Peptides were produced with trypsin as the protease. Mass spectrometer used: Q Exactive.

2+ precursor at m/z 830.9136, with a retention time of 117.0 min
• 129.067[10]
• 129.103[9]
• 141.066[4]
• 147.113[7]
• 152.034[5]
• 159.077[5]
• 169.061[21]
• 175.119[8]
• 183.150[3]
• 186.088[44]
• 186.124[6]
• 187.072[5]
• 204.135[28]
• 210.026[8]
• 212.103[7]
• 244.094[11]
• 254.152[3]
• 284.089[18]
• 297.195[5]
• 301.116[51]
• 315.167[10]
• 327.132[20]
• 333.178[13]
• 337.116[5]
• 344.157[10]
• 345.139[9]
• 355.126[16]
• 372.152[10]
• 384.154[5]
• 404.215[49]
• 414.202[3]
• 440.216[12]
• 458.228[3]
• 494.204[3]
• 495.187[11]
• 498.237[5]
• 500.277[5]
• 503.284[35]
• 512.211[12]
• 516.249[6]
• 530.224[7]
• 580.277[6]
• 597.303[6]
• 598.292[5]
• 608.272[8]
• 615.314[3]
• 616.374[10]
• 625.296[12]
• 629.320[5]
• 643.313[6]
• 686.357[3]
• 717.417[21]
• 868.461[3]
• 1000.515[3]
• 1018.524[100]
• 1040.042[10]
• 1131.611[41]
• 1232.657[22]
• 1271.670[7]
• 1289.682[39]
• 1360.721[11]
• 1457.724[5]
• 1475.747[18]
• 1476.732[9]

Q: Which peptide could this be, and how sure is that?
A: GQDAGTIWDTIVAEGK (99%)

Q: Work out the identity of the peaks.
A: 129.067 AG internal; 129.103 y1-H2O+; 141.066 GT-H2O internal; 147.113 y1+; 159.077 GT internal; 169.061 b2-NH3+; 186.088 b2+; 186.124 y2-H2O+; 187.072 DA internal; 204.135 y2+; 244.094 QD internal; 284.089 b3-NH3+; 301.116 b3+; 315.167 y3-H2O+; 333.178 y3+; 344.157 a4+; 345.139 DAGT internal; 355.126 b4-NH3+; 372.152 b4+; 404.215 y4+; 503.284 y5+; 512.211 b6-H2O+; 516.249 TIWD internal; 530.224 b6+; 615.314 a7+; 616.374 y6+; 625.296 b7-H2O+; 643.313 b7+; 717.417 y7+; 1000.515 y9-H2O+; 1018.524 y9+; 1131.611 y10+; 1232.657 y11+; 1271.670 y12-H2O+; 1289.682 y12+; 1360.721 y13+; 1457.724 y14-H2O+; 1475.747 y14+

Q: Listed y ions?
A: y1, y2, y3, y4, y5, y6, y7, y9, y10, y11, y12, y13 and y14.

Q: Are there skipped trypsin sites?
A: Zero.